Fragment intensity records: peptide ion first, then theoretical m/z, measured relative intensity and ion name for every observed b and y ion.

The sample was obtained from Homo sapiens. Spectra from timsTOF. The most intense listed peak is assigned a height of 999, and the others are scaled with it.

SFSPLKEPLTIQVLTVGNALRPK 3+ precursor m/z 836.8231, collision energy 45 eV
607.345 : 999 [b11^2]
755.452 : 621 [y7]
648.393 : 495 [y12^2]
550.803 : 490 [b10^2]
860.528 : 462 [y16^2]
235.108 : 453 [b2]
755.459 : 443 [y14^2]
789.414 : 383 [b7]
955.568 : 373 [y9]
1137.681 : 345 [y21^2]
584.364 : 318 [y11^2]
1100.599 : 313 [b10]
478.288 : 285 [y9^2]
854.521 : 280 [y8]
1068.652 : 271 [y10]
671.374 : 233 [b12^2]
427.764 : 224 [y8^2]
1440.810 : 224 [b13]
720.909 : 219 [b13^2]
698.431 : 210 [y6]
322.140 : 201 [b3]
999.551 : 163 [b9]
532.277 : 159 [b5]
1094.165 : 135 [y20^2]
1341.741 : 135 [b12]
1167.721 : 103 [y11]

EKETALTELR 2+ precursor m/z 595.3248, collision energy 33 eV
631.377 : 999 [y5]
932.505 : 787 [y8]
803.462 : 500 [y7]
702.414 : 472 [y6]
518.293 : 467 [y4]
258.145 : 391 [b2]
288.203 : 331 [y2]
773.404 : 310 [b7]
387.187 : 261 [b3]
488.235 : 261 [b4]
559.272 : 119 [b5]

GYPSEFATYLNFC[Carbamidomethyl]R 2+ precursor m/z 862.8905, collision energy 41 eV
853.373 : 999 [b8]
482.218 : 918 [y3]
709.345 : 819 [y5]
1191.562 : 819 [y9]
335.150 : 783 [y2]
534.219 : 720 [b5]
596.261 : 693 [y4]
872.408 : 675 [y6]
681.288 : 567 [b6]
752.325 : 540 [b7]
1044.493 : 540 [y8]
1320.604 : 531 [y10]
1407.636 : 459 [y11]
1016.436 : 396 [b9]
405.177 : 252 [b4]
973.456 : 162 [y7]

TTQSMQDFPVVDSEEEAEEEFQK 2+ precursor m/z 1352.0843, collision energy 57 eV
418.193 : 999 [b4]
549.234 : 951 [b5]
677.292 : 806 [b6]
1469.591 : 698 [y12]
1234.577 : 686 [b11]
1009.447 : 674 [y8]
880.405 : 638 [y7]
792.319 : 590 [b7]
1354.564 : 541 [y11]
680.325 : 470 [y5]
939.388 : 313 [b8]
809.368 : 289 [y6]

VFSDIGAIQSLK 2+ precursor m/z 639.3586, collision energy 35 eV
659.409 : 999 [y6]
944.541 : 825 [y9]
716.430 : 590 [y7]
1031.573 : 503 [y10]
829.514 : 469 [y8]
803.430 : 436 [b8]
449.203 : 335 [b4]
475.287 : 295 [y4]
588.372 : 161 [y5]

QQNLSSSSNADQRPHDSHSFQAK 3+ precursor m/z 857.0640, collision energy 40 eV
719.353 : 999 [y12^2]
999.954 : 876 [y18^2]
1043.470 : 876 [y19^2]
493.277 : 848 [y4]
804.400 : 410 [y7]

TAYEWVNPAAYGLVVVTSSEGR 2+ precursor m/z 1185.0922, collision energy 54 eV
834.432 : 999 [y8]
864.389 : 969 [b7]
535.247 : 752 [y5]
651.277 : 752 [b5]
1103.605 : 653 [y11]
750.346 : 623 [b6]
1266.579 : 564 [b11]
735.363 : 554 [y7]
636.295 : 544 [y6]
1337.706 : 524 [y13]
1505.796 : 504 [y15]
448.215 : 455 [y4]
465.198 : 455 [b4]
933.500 : 435 [y9]
1436.684 : 406 [b13]
1103.516 : 396 [b10]
1266.669 : 386 [y12]
1032.479 : 356 [b9]
1408.743 : 336 [y14]
1535.753 : 257 [b14]
336.155 : 208 [b3]

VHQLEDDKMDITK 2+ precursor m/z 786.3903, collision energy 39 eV
476.271 : 999 [y4]
1207.588 : 999 [y10]
478.277 : 834 [b4]
237.135 : 770 [b2]
722.347 : 697 [b6]
365.193 : 669 [b3]
248.160 : 632 [y2]
607.320 : 614 [b5]
361.245 : 596 [y3]
1094.503 : 541 [y9]
837.374 : 522 [b7]
607.312 : 403 [y5]
965.461 : 376 [y8]
965.469 : 211 [b8]

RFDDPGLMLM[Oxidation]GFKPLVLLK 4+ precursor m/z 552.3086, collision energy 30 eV
703.419 : 999 [y12^2]
581.357 : 944 [y10^2]
419.204 : 770 [b3]
534.231 : 605 [b4]
1014.671 : 605 [y9]
688.305 : 440 [b6]

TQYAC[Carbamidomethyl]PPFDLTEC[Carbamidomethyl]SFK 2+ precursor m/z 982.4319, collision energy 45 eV
721.297 : 999 [b6]
1340.619 : 553 [y11]
393.177 : 526 [b3]
464.214 : 493 [b4]
230.114 : 473 [b2]
541.244 : 440 [y4]
624.245 : 440 [b5]
771.334 : 406 [y6]
670.286 : 360 [y5]
818.350 : 360 [b7]
1500.650 : 320 [y12]
1571.687 : 246 [y13]
884.418 : 153 [y7]
1146.514 : 80 [y9]

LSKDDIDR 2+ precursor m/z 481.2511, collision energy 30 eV
633.284 : 999 [y5]
848.411 : 832 [y7]
761.379 : 701 [y6]
518.257 : 660 [y4]
290.146 : 420 [y2]
403.230 : 351 [y3]
672.356 : 245 [b6]
559.272 : 167 [b5]
444.245 : 37 [b4]

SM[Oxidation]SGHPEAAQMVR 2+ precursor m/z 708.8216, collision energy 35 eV
1182.568 : 999 [y11]
901.456 : 837 [y8]
675.361 : 683 [y6]
516.187 : 666 [b5]
884.357 : 427 [b9]
742.282 : 401 [b7]

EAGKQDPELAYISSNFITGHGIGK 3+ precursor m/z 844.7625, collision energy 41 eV
609.317 : 999 [y12^2]
669.368 : 884 [y7]
1011.494 : 770 [b19^2]
568.320 : 729 [y6]
465.264 : 663 [y9^2]
782.452 : 647 [y8]
968.468 : 557 [b9]
929.520 : 532 [y9]
782.910 : 508 [y15^2]
1043.563 : 508 [y10]
601.788 : 459 [b11^2]
514.262 : 450 [b5]
629.289 : 442 [b6]
1193.587 : 442 [b23^2]
1202.569 : 434 [b11]
1130.595 : 369 [y11]
726.342 : 246 [b7]
1217.627 : 197 [y12]